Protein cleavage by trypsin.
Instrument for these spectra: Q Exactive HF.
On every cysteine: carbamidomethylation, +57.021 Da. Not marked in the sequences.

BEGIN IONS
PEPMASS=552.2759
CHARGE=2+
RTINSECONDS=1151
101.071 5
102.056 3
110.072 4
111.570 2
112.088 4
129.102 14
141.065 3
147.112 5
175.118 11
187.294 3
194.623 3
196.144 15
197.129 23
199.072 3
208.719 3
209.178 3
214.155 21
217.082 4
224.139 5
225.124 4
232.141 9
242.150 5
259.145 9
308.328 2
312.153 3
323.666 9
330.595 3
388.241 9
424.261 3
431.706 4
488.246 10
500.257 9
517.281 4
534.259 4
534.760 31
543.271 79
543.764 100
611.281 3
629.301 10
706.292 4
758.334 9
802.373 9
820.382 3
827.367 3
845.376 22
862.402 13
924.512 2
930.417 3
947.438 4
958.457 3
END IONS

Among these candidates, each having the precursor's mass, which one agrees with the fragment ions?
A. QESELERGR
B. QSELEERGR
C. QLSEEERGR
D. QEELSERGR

The peptide is QLSEEERGR (C). Matched b and y ions stand at 6 for A, 7 for B, 10 for C and 6 for D.

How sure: firm
Fragment assignments:
101.071  a1
102.056  imm E
112.088  imm R-NH3
175.118  y1
199.072  int SE-H2O
214.155  a2
217.082  int SE
224.139  b2-H2O
225.124  b2-NH3
232.141  y2
242.150  b2
259.145  y4²⁺
312.153  b3-NH3
323.666  y5²⁺
388.241  y3
431.706  y7²⁺
488.246  y8²⁺
500.257  y4-NH3
517.281  y4
543.271  prec-H2O²⁺
543.764  prec-NH3²⁺
629.301  y5-NH3
758.334  y6-NH3
845.376  y7-NH3
862.402  y7
958.457  y8-NH3